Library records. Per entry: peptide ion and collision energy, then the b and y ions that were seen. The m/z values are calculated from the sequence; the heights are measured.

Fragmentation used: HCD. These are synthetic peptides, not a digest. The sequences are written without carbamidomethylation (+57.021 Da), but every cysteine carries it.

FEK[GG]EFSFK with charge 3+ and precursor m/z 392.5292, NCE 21
147.11 25 y1
191.11 7 y3(2+)
260.13 17 b3(2+)
264.64 20 y4(2+)
277.12 56 b2
294.18 21 y2
324.65 20 b4(2+)
381.21 100 y3
398.19 5 b5(2+)
450.23 92 y6(2+)
514.76 19 y7(2+)
519.26 10 b3
528.28 91 y4
648.30 15 b4
657.32 35 y5
882.40 2 b6

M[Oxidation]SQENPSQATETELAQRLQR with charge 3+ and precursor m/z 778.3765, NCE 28
175.12 2 y1
235.07 8 b2
363.13 12 b3
492.18 8 b4
557.82 3 y9(2+)
606.22 6 b5
672.87 6 y11(2+)
708.38 9 y12(2+)
815.93 8 y14(2+)
864.46 100 y15(2+)
921.48 41 y16(2+)
986.00 36 y17(2+)
1050.03 13 y18(2+)
1093.54 7 y19(2+)

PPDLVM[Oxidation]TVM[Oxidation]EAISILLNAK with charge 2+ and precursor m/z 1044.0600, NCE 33
147.11 19 y1
218.15 48 y2
310.14 41 b3
332.19 100 y3
423.22 63 b4
445.28 85 y4
522.29 100 b5
558.36 85 y5
669.33 33 b6
671.45 19 y6
758.48 52 y7
770.38 19 b7
869.44 52 b8
871.56 15 y8
942.60 19 y9
995.53 11 y18(2+)
1016.48 11 b9
1071.64 15 y10
1145.52 15 b10
1216.56 37 b11
1218.68 15 y11
1317.74 7 y12
1329.64 22 b12
1416.67 11 b13
1418.79 11 y13
1565.83 11 y14

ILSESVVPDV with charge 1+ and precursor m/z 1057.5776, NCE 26
227.18 5 b2
314.21 3 b3
330.17 47 y3
429.23 47 y4
443.25 11 b4
528.30 8 y5
530.28 15 b5
615.33 96 y6
629.35 100 b6
728.42 85 b7
940.50 5 b9

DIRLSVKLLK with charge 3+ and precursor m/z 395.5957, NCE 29
147.11 96 y1
187.14 4 y3(2+)
193.11 10 b3(2+)
229.12 6 b2
251.19 27 y4(2+)
260.20 53 y2
293.17 16 b5(2+)
300.73 12 y5(2+)
344.24 6 y6(2+)
373.28 90 y3
385.22 45 b3
400.78 4 y7(2+)
406.75 8 b7(2+)
463.30 80 b8(2+)
478.83 57 y8(2+)
498.30 29 b4
501.38 84 y4
519.84 39 b9(2+)
535.38 14 y9(2+)
585.34 100 b5
600.44 18 y5
684.40 82 b6
687.48 10 y6
812.50 33 b7
925.58 10 b8

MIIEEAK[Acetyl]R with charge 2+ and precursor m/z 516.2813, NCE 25
175.12 3 y1
245.13 50 b2
345.22 3 y2
358.22 8 b3
394.22 26 y6(2+)
416.26 9 y3
450.76 4 y7(2+)
487.26 3 b4
545.30 20 y4
616.30 1 b5
674.35 45 y5
787.43 100 y6
900.51 8 y7

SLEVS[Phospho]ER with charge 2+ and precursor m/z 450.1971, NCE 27
175.12 13 y1
201.12 100 b2
304.16 15 y2
330.17 22 b3
350.14 2 y5(2+)
406.68 7 y6(2+)
429.23 2 b4
471.16 18 y3
570.23 13 y4
699.27 13 y5
812.35 3 y6

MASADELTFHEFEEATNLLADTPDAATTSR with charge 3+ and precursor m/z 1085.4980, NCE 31
175.12 12 y1
203.08 10 b2
290.12 8 b3
409.70 5 y8(2+)
464.25 7 y4
476.18 6 b5
535.28 6 y5
606.32 42 y6
690.30 7 b12(2+)
718.31 6 b7
721.35 5 y7
754.82 5 b13(2+)
818.40 86 y8
854.86 5 b15(2+)
919.45 60 y9
966.42 5 b9
1018.95 17 b18(2+)
1034.47 67 y10
1103.48 7 b10
1105.51 100 y11
1218.60 60 y12
1232.53 8 b11
1331.68 8 y13
1379.59 11 b12
1445.72 7 y14
1508.64 10 b13
1637.68 9 b14
1708.72 5 b15

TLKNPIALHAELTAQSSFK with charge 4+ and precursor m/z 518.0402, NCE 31
147.11 40 y1
215.14 23 b2
277.67 12 b5(2+)
294.18 24 y2
298.66 4 y5(2+)
334.17 3 y6(2+)
343.23 15 b3
381.21 25 y3
457.28 79 b4
468.25 100 y4
494.80 9 b9(2+)
530.32 17 b10(2+)
538.29 3 y15(3+)
554.33 31 b5
576.31 13 y16(3+)
594.84 77 b11(2+)
596.30 53 y5
609.81 43 y11(2+)
651.38 32 b12(2+)
666.35 4 y12(2+)
667.34 58 y6
701.87 45 y13(2+)
737.42 4 b14(2+)
738.45 8 b7
768.39 19 y7
881.47 13 y8
1010.52 18 y9
1081.55 16 y10
1188.67 4 b11

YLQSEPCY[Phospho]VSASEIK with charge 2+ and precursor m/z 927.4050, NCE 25
277.15 6 b2
405.21 17 b3
476.27 2 y4
492.25 7 b4
617.26 22 y10(2+)
621.29 10 b5
634.34 7 y6
681.79 2 y11(2+)
733.41 2 y7
789.33 12 y13(2+)
845.87 3 y14(2+)
1233.52 100 y10
1362.56 3 y11
1449.60 21 y12

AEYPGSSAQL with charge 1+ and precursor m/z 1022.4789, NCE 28
201.09 2 b2
260.16 3 y2
364.15 5 b3
505.26 1 y5
518.22 2 b5
605.26 5 b6
659.34 100 y7
692.29 6 b7
763.33 8 b8
822.40 24 y8
891.38 8 b9

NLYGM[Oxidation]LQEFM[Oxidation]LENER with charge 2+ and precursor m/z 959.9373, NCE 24
175.12 11 y1
228.13 43 b2
304.16 9 y2
391.20 43 b3
418.20 33 y3
448.22 11 b4
547.25 30 y4
595.25 19 b5
606.27 1 y9(2+)
660.33 31 y5
662.81 3 y10(2+)
708.34 19 b6
736.33 6 y11(2+)
764.84 15 y12(2+)
807.37 32 y6
836.40 13 b7
846.37 100 y13(2+)
902.92 14 y14(2+)
954.43 52 y7
965.44 12 b8
1083.48 57 y8
1112.51 7 b9
1211.54 64 y9
1259.54 5 b10
1324.62 40 y10
1372.63 4 b11
1471.66 12 y11
1501.67 6 b12
1528.68 57 y12
1615.71 2 b13
1691.74 16 y13
1744.76 2 b14

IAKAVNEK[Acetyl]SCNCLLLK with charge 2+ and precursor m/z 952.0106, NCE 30
147.11 36 y1
185.13 8 b2
260.20 53 y2
313.22 27 b3
373.28 38 y3
384.26 100 b4
483.33 74 b5
486.36 10 y4
646.40 10 y5
709.33 15 b12(2+)
859.95 41 y14(2+)
895.47 25 y15(2+)
896.52 14 b8
920.47 45 y7
1007.50 43 y8
1177.61 46 y9
1306.65 15 y10
1420.69 80 y11
1519.76 37 y12
1590.80 14 y13
1643.82 12 b14